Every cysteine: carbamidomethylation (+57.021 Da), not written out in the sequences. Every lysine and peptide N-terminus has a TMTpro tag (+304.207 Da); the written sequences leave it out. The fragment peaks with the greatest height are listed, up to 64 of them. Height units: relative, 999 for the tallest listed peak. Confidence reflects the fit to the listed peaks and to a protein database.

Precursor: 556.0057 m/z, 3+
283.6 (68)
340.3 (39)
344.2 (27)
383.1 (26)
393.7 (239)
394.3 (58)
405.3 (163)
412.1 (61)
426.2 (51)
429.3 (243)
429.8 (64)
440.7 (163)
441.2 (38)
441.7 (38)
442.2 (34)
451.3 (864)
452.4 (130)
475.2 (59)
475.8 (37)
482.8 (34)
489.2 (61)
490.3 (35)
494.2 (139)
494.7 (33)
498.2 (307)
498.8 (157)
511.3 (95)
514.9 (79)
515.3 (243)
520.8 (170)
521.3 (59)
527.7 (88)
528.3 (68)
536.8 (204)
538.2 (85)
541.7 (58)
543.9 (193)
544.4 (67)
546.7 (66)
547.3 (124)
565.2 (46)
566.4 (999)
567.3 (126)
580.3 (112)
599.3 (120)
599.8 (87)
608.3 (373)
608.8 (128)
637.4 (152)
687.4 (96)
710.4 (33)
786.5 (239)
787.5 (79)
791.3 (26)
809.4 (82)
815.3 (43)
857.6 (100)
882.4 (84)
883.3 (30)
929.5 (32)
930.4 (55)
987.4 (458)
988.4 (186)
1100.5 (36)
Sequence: VVALVADGGEK
Probability: 99%
Modifications: only the fixed ones | Molecular formula: C62[13C]14H130N14[15N]4O22 | Bond coverage: 7 of 10 | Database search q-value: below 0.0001 | Source protein: Aldehyde dehydrogenase (KY5_2591, A0A291Q7D2) | Residues: 54-64 | Protein's organism: Streptomyces formicae | Precursor neutral mass: 1664.995 Da | Stretches of unproven order: V1-A3, D7-G8
Peaks accounted for:
451.3: y1
580.3: y2
637.4: y3
809.4: y5
405.3: y5 2+
440.7: y6 2+
547.3: y8 2+
687.4: b4
786.5: b5
393.7: b5 2+
857.6: b6
429.3: b6 2+
515.3: b8 2+
543.9: b9 2+
608.3: b10 2+
452.4: y1 isotope
787.5: b5 isotope

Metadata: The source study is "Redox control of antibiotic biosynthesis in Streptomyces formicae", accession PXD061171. This sample is of Streptomyces formicae origin. Recorded for this sample: material: whole-cell biomass; medium: SFM agar; time: 5 days growth. Protein digestion was performed with trypsin. Fragmentation: CID; instrument: Orbitrap Eclipse. Fragment masses are of low resolution, good to about 0.5 m/z.